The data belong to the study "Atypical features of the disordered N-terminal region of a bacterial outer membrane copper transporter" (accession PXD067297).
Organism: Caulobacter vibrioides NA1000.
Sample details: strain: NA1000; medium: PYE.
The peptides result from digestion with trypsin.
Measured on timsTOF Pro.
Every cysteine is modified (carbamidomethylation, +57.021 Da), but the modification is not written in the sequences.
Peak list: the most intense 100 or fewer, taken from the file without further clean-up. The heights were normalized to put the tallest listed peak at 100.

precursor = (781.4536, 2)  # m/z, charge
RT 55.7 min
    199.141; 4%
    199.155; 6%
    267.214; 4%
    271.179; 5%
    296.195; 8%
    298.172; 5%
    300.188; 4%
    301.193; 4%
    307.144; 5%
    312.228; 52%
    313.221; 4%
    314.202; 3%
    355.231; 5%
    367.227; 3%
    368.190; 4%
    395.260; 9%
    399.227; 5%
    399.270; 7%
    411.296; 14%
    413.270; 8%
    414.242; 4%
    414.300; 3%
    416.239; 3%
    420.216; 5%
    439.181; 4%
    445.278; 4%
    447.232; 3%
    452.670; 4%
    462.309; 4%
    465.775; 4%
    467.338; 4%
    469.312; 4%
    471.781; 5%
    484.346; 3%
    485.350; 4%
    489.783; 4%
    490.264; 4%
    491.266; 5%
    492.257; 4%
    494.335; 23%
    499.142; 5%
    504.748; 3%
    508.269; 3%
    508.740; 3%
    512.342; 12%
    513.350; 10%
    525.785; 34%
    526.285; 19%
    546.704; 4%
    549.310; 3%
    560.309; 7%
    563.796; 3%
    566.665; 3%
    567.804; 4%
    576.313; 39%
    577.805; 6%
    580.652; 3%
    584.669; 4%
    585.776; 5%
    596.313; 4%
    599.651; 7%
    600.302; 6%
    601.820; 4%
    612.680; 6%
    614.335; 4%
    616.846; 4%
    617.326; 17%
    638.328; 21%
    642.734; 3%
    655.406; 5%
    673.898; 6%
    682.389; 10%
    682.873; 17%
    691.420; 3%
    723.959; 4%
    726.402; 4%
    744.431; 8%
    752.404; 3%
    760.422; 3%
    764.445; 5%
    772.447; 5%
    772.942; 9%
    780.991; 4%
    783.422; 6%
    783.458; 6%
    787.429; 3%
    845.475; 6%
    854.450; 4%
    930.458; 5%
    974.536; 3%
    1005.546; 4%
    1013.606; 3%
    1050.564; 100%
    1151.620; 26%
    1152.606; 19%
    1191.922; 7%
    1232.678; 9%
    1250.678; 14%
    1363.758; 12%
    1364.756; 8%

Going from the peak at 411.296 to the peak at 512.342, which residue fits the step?
The gap amounts to 101.046; the matching residue is threonine (T) at residue mass 101.048.

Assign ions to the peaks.
1050.564: y9, 312.228: b3, 576.313: y10++, 525.785: y9++, 1151.620: y10, 494.335: b5-H2O, 638.328: y5, 526.285: y9++ 13C, 617.326: y11-NH3++, 1250.678: y11, 411.296: b4, 512.342: b5, 1363.758: y12, 682.389: y12++, 772.942: p-NH3++, 1232.678: y11-H2O, 1364.756: y12 13C, 560.309: int PTTLF, 491.266: y4, 772.447: p-H2O++, 307.144: y2, 399.227: int VTPT, 616.846: y11-H2O++, 199.141: b2, 445.278: int LFAL, 567.804: y10-NH3++, 484.346: a5

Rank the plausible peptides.
VVLVTPTTLFALCK
Reliability: 99%
Next best: none found

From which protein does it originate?
DNA recombination protein RmuC homolog (CCNA_00272, A0A0H3C465), residues 303 to 316.

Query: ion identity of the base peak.
The annotation at m/z 1050.564 is y9, which stands for the last 9 residues (PTTLFALCK), charge 1+.